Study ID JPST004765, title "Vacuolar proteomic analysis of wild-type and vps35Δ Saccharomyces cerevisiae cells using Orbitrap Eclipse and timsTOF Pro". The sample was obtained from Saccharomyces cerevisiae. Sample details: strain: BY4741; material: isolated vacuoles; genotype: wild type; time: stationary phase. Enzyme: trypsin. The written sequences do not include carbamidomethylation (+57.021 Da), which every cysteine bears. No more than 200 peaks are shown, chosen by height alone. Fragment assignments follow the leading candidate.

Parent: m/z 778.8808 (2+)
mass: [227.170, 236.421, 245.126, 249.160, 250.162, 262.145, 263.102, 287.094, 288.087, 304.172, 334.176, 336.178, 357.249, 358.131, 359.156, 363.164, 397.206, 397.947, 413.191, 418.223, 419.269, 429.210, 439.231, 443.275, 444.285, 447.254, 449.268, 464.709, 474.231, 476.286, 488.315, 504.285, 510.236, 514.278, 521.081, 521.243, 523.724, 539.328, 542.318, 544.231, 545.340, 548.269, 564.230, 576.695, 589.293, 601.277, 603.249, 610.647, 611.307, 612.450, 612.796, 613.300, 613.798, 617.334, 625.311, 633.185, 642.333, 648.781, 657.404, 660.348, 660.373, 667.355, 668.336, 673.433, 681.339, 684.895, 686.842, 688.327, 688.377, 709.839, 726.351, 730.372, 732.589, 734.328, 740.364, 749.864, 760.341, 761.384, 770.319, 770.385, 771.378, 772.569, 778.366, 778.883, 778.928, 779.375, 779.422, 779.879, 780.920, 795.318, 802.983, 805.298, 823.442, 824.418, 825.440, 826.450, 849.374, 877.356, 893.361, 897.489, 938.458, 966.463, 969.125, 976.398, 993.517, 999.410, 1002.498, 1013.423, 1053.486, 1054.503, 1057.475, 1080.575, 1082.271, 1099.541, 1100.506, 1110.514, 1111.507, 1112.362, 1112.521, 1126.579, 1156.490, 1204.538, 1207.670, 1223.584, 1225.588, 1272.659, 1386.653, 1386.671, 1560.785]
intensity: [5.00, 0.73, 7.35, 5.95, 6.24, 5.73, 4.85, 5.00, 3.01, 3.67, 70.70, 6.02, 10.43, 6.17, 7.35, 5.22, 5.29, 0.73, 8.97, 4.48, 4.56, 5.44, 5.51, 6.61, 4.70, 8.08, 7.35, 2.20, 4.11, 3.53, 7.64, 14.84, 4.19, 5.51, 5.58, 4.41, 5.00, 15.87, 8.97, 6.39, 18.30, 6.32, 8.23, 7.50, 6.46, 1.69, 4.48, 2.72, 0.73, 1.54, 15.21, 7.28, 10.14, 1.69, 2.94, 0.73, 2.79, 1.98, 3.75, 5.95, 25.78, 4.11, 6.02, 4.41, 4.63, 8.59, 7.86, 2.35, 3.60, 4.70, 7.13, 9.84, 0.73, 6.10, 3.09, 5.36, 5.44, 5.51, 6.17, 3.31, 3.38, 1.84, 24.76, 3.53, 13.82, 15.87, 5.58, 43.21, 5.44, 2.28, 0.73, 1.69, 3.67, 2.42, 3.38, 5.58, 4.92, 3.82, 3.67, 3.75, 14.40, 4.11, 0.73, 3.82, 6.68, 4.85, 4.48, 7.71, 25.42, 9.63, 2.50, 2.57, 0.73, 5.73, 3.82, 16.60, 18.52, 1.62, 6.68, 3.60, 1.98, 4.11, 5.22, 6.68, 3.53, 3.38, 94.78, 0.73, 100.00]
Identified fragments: 1386.653: y12+, 334.176: b3+, 660.373: y6+, 1053.486: y9+, 545.340: y5+, 1110.514: y10+, 504.285: b5+, 938.458: y8+, 447.254: b4+, 488.315: y4+, 1223.584: y11+, 734.328: b7+, 419.269: a4+, 823.442: y7+, 476.286: a5+, 778.883: p++, 770.385: p-NH3++, 1156.490: b11+
Peptide: AVYLGDDYDGSLLR (very strong)
Mods: none; Molecular formula: C69H105N17O24; Intensity explained: 31%; Species: Saccharomyces cerevisiae